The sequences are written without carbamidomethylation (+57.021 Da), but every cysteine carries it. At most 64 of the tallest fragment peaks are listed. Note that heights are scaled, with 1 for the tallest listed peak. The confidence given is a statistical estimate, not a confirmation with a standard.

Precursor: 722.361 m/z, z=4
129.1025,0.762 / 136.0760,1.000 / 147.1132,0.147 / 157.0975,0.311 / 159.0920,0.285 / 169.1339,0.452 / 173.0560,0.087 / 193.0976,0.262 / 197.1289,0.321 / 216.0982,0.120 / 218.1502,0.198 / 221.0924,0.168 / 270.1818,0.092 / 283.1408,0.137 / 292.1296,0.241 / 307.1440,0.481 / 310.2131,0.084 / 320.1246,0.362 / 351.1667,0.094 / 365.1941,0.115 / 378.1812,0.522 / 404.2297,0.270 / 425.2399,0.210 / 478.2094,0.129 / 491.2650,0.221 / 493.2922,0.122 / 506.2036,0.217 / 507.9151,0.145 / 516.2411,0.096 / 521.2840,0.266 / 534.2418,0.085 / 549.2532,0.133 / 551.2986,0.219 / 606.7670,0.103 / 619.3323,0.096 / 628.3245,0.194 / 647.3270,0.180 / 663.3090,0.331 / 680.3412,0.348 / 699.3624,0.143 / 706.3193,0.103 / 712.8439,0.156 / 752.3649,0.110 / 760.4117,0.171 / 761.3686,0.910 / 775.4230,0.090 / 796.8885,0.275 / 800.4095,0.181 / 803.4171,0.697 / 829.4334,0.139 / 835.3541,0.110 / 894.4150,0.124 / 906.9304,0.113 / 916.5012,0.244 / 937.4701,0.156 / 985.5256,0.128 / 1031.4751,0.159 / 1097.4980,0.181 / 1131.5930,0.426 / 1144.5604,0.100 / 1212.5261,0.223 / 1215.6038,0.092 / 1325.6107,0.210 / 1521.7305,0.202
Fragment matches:
147.11	y1
307.14	y2
378.18	y3
491.27	y4
628.32	y5
699.36	y6
800.41	y7
937.47	y8
1097.50	y9
549.25	y9 2+
1212.53	y10
606.77	y10 2+
1325.61	y11
663.31	y11 2+
712.84	y12 2+
1521.73	y13
761.37	y13 2+
507.92	y13 3+
796.89	y14 2+
906.93	y16 2+
157.10	b1
270.18	b2
521.28	b4
803.42	b7
916.50	b8
1131.59	b11
752.36	y13-H2O 2+
985.53	b9-H2O
829.43	b16-NH3 2+
129.10	a1
493.29	a4
775.42	a7
169.13	internal PV-CO
193.10	internal GY-CO
197.13	internal PV
216.10	internal SAG
221.09	internal GY
283.14	internal PGQ
292.13	internal AGY
310.21	internal PVL
365.19	internal LNH
425.24	internal PVLD
136.08	immonium Y
Candidate: [Carbamyl]-ILNHPGQISAGYAPVLDCHTAHIACK 0.99
Mods: carbamylation on the N-terminus
Monoisotopic mass: 2885.4065 Da
Bonds covered: 21 of 25
Protein's organism: Homo sapiens
Observed mass: 2885.415 Da
Residues whose order the peaks leave open: N3-H4, P5-Q7, S9-A10

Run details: Biological source: Homo sapiens. These are HCD spectra.